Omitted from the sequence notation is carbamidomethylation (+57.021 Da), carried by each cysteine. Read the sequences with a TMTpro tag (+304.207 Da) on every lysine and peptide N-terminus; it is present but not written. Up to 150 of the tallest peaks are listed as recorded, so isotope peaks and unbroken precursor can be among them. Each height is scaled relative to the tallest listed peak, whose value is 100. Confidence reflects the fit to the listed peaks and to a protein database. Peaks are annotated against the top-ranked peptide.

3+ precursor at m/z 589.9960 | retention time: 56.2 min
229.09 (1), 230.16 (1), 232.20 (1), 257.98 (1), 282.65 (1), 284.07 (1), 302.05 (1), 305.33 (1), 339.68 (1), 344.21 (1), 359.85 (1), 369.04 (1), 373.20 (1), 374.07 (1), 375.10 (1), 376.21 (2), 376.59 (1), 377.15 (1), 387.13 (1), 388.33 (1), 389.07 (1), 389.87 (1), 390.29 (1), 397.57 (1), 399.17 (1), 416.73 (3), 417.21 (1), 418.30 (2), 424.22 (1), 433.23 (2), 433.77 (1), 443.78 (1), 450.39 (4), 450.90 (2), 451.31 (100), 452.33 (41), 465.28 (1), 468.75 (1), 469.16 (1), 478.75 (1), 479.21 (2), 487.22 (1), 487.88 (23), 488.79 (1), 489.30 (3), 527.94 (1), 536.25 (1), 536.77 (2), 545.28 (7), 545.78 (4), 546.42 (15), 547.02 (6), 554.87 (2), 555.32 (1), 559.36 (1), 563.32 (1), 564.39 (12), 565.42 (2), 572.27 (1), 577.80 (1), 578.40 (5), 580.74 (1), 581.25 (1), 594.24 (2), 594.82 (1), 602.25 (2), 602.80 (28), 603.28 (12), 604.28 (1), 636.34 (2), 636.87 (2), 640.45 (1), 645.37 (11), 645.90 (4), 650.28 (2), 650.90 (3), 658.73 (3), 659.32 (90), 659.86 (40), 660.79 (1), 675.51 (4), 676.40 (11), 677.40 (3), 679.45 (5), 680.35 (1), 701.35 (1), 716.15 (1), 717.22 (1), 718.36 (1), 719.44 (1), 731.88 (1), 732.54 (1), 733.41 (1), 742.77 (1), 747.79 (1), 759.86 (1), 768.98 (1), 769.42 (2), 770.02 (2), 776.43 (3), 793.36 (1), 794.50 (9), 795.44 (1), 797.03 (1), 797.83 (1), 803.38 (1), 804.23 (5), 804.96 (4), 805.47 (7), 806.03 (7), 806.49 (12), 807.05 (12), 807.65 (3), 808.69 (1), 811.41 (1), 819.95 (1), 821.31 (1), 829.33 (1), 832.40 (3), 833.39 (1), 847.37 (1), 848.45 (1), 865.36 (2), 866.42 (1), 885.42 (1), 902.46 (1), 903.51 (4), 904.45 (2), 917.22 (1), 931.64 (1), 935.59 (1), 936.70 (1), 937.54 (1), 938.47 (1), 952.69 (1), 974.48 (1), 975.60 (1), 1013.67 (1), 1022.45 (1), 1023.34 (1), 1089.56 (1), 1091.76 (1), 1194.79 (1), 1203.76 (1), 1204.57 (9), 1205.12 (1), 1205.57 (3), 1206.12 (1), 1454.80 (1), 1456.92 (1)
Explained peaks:
451.31  y1 +K
564.39  y2 +I
679.45  y3 +D
794.50  y4 +D
489.30  b2 +AI
832.40  b5 +NDN
416.73  b5²⁺
903.51  b6 +A
487.88  b7²⁺ +A
545.28  b8²⁺ +D
1204.57  b9 +D
602.80  b9²⁺
659.32  b10²⁺ +I
546.42  y2-H2O
776.43  y4-H2O
565.42  y2 13C
680.35  y3 13C
795.44  y4 13C
833.39  b5 13C
904.45  b6 13C
Assignment: AINDNAADDIK (prob. 0.99)
Mods: only the fixed ones
Elemental formula: C63[13C]14H128N16[15N]4O26
Theoretical neutral mass: 1766.9660 Da
Mass error: +0.1 ppm
Explained intensity: 53%
Backbone bonds with an ion: 7 of 10
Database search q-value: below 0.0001
Residues whose order the peaks leave open: A1-I2, N3-N5

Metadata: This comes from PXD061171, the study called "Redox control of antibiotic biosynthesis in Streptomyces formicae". Sample origin: Streptomyces formicae. Sample details: material: whole-cell biomass; medium: SFM agar; time: 5 days growth. The peptides come from proteins digested with trypsin. Peptides were fragmented with CID and the spectra were recorded on Orbitrap Eclipse. Fragment tolerance: 0.5 m/z.